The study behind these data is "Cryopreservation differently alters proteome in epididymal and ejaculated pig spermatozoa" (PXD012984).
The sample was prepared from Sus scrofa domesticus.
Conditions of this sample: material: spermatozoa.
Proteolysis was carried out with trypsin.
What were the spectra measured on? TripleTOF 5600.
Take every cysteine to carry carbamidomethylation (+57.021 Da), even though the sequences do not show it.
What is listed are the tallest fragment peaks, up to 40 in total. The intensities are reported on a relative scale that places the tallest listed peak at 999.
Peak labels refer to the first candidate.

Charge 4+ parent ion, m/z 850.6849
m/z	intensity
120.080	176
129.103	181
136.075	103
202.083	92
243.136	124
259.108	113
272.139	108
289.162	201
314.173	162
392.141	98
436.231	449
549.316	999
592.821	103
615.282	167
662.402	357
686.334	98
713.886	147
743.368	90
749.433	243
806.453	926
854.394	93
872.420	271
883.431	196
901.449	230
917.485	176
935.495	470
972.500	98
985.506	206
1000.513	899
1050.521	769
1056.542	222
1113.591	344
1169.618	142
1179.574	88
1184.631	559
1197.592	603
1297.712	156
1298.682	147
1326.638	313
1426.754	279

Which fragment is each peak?
- imm F, 120.080
- imm Y, 136.075
- internal NS, 202.083
- internal LE, 243.136
- y(2)-NH3, 272.139
- y(2), 289.162
- internal ALE, 314.173
- y(3), 436.231
- y(4), 549.316
- b(12)++, 592.821
- internal PPTFGD, 615.282
- y(5), 662.402
- b(14)++, 713.886
- b(7), 743.368
- y(6), 749.433
- y(7), 806.453
- b(9)-H2O, 883.431
- b(9), 901.449
- y(8)-H2O, 917.485
- y(8), 935.495
- b(10), 1000.513
- y(9), 1050.521
- b(11), 1113.591
- y(10)-H2O, 1179.574
- b(12), 1184.631
- y(10), 1197.592
- b(13), 1297.712
- y(11), 1326.638
- b(14), 1426.754

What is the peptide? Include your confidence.
* KPPTFGDASVIALELLNSGYEFDEGSIIFNR | 0.99

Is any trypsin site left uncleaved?
It has none.

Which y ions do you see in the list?
y2, y3, y4, y5, y6, y7, y8, y9, y10 and y11.

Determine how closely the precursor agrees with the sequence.
The expected m/z is 850.6831, making the error +2.1 ppm.